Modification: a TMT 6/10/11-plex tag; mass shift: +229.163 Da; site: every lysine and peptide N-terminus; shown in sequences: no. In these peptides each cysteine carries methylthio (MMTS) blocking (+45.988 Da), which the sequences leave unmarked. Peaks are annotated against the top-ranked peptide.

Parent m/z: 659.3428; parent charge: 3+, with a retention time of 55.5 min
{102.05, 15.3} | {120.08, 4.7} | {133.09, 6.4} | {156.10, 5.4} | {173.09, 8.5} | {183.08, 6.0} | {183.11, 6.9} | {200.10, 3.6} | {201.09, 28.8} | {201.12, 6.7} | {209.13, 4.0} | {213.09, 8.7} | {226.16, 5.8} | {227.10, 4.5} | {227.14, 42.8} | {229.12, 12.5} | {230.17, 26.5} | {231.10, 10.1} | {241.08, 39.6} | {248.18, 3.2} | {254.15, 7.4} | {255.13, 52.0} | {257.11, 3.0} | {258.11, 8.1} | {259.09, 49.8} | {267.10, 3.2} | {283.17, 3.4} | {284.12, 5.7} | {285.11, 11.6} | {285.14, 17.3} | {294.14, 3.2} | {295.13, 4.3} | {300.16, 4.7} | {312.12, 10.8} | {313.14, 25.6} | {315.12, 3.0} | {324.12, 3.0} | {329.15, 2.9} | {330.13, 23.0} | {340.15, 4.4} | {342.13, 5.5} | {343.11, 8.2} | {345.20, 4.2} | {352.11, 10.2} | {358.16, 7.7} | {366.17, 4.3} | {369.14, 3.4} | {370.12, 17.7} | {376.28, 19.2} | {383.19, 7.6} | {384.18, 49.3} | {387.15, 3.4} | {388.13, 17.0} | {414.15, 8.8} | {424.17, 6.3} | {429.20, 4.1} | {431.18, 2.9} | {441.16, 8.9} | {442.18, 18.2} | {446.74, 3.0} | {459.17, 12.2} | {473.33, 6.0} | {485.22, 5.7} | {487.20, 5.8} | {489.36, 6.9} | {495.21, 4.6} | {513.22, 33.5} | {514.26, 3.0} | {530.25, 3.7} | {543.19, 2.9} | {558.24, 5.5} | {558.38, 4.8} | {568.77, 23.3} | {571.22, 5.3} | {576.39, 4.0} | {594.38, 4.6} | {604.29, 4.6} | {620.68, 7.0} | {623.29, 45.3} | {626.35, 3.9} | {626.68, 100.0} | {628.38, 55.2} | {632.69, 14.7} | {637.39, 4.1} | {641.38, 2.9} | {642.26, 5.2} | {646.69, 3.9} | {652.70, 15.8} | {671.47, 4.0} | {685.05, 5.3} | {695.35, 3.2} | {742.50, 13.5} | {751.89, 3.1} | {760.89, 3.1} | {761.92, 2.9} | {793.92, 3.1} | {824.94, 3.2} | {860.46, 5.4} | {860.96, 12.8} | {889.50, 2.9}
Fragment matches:
* 102.05 = E immonium
* 230.17 = intact tag
* 300.16 = DAI internal
* 345.20 = b1
* 376.28 = y1
* 429.20 = EDAI internal
* 446.74 = b5(2+)
* 489.36 = y2
* 514.26 = DLRE internal
* 558.38 = y3-98
* 568.77 = b7(2+)
* 604.29 = b8(2+)
* 623.29 = b3
* 626.68 = precursor-98(3+)
* 628.38 = y9-98(2+)
* 671.47 = y4-98
* 695.35 = b10-98(2+)
* 742.50 = y5-98
* 751.89 = b11-98(2+)
Proposed sequence: DYDLREDAIS(+79.97)IK
How sure: 0.99
Close rivals: none
Modified residues: phosphorylation on S10; Calculated monoisotopic mass: 1975.0069 Da; Precursor error: -0.2 ppm; Matched intensity: 30%; Cleavages seen: 7 of 11; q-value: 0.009; Precursor neutral mass: 1975.007 Da

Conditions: The sample originates from Mus musculus. Sample conditions: strain: C57BL/6J; material: quadriceps muscle; extract: TiO2 phosphopeptide enrichment (acetyl-lysine flow-through); sex: male; mixed groups: young, aged, aged + Corylin, pooled reference. enzyme=trypsin. Instrument: Orbitrap Fusion Lumos.